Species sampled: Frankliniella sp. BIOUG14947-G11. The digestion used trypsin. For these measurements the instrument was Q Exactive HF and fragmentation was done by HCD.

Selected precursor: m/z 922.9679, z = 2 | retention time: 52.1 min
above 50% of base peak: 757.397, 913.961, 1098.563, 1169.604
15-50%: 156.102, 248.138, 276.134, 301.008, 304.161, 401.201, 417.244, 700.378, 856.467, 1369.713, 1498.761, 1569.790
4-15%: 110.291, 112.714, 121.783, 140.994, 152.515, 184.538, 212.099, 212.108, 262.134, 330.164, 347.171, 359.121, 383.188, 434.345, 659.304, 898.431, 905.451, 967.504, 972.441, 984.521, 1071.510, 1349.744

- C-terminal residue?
  That is arginine (R).

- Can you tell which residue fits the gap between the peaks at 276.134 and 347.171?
  Between the peaks lies a gap of 71.037, matching alanine (A), for which the residue mass is 71.037.

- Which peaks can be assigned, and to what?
  a2	248.138
b2	276.134
y2	304.161
EK[+72.0211] internal	330.164
b3	347.171
AEK[+72.0211]-H2O internal	383.188
AEK[+72.0211] internal	401.201
y3	417.244
b5-NH3	659.304
y5	700.378
y6	757.397
y7	856.467
parent-H2O^2	913.961
y8-NH3	967.504
b8-NH3	972.441
y8	984.521
b9-NH3	1071.510
y9	1098.563
y10	1169.604
y11	1369.713
y12	1498.761
y13	1569.790

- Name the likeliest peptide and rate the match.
  1) QFAEK[+72.0211]ANQVGPWIER: 90%

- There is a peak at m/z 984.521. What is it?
  m/z 984.521 corresponds to y8, i.e. the last 8 residues (QVGPWIER), charge 1+.

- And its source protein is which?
  Alpha-actinin, sarcomeric (LOC113207941, A0A6J1SIE8, Frankliniella occidentalis), residues 639 to 653; number of other genes with the same peptide: 1.